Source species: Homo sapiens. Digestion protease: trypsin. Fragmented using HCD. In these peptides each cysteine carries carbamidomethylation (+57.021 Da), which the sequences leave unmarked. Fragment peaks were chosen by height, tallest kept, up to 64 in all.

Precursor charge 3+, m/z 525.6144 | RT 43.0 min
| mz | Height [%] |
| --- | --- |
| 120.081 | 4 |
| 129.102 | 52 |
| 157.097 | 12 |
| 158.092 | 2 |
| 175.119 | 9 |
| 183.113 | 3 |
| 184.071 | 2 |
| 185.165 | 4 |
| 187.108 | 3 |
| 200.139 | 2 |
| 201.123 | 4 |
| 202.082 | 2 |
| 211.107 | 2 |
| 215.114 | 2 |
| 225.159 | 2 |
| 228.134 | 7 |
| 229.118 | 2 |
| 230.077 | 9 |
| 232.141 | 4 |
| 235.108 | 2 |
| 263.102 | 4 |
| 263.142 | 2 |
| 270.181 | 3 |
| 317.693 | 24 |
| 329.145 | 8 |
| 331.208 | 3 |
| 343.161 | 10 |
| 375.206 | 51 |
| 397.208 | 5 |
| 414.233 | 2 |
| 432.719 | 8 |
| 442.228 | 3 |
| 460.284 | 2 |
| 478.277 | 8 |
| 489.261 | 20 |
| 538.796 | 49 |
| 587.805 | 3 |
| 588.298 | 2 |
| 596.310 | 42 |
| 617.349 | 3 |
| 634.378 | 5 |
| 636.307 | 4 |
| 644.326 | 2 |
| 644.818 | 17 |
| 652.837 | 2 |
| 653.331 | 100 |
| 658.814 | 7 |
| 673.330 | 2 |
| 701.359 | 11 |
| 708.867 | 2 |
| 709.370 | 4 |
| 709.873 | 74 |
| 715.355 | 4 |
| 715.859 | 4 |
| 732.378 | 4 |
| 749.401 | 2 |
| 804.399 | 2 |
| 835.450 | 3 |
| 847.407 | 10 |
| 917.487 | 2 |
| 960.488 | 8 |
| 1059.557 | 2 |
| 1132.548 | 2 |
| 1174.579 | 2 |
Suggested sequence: GVINDVIN[+0.9840]DRFVGR (almost certain, 99%)
PTMs: deamidation on N8 | Chemical formula: C68H111N21O22 | Error: +0.1 ppm | Protein: Protein ATP1B4 (ATP1B4, Q9UN42) | Observed mass: 1573.821 Da | Order not shown by the fragments: G1-V2
Assigned peaks: immonium F 120.08, a2 129.10, b2 157.10, y1-NH3 158.09, y1 175.12, internal IN-CO 200.14, internal IN[+0.9840]-CO 201.12, internal ND-CO 202.08, y2-NH3 215.11, internal IN 228.13, internal IN[+0.9840] 229.12, internal ND 230.08, y2 232.14, b3 270.18, y5²⁺ 317.69, internal NDV 329.15, y3 331.21, internal IND 343.16, y6²⁺ 375.21, y7²⁺ 432.72, internal VIND 442.23, y4 478.28, y8²⁺ 489.26, y9²⁺ 538.80, y10²⁺ 596.31, y5-NH3 617.35, y5 634.38, y11-H2O²⁺ 644.33, y11-NH3²⁺ 644.82, y11²⁺ 653.33, y12-NH3²⁺ 701.36, y12²⁺ 709.87, y6-NH3 732.38, y6 749.40, y7-NH3 847.41, y8-NH3 960.49, y9-NH3 1059.56, y10-NH3 1174.58